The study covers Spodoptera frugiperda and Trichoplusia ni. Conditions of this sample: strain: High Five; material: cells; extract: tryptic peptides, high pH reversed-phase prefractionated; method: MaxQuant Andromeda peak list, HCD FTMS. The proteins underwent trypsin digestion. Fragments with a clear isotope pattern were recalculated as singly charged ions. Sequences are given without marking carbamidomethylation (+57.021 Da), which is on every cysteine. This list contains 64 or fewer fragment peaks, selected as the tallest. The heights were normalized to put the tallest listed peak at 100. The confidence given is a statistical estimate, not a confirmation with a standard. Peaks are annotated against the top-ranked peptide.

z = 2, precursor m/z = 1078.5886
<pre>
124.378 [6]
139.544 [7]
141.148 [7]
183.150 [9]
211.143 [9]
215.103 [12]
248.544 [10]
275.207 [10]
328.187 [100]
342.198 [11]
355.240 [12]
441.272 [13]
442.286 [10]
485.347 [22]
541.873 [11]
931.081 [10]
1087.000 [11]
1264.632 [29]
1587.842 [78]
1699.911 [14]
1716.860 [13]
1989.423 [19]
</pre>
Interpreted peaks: 183.150 (int. PI-CO), 211.143 (int. PI), 215.103 (b2), 275.207 (y2), 328.187 (b3), 441.272 (b4), 485.347 (y4), 1264.632 (y10), 1587.842 (y13)
Possible identities:
* VDLIQPIIEDDFSWPIKK (0.90)
Modified residues: none; Elemental formula: C102H158N22O29; Theoretical neutral mass: 2155.1565 Da; Precursor error: +2.8 ppm; Share of listed intensity explained: 67%; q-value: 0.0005; Precursor neutral mass: 2155.163 Da; Stretches of unproven order: V1-D2, P6-I8, E9-W14, P15-I16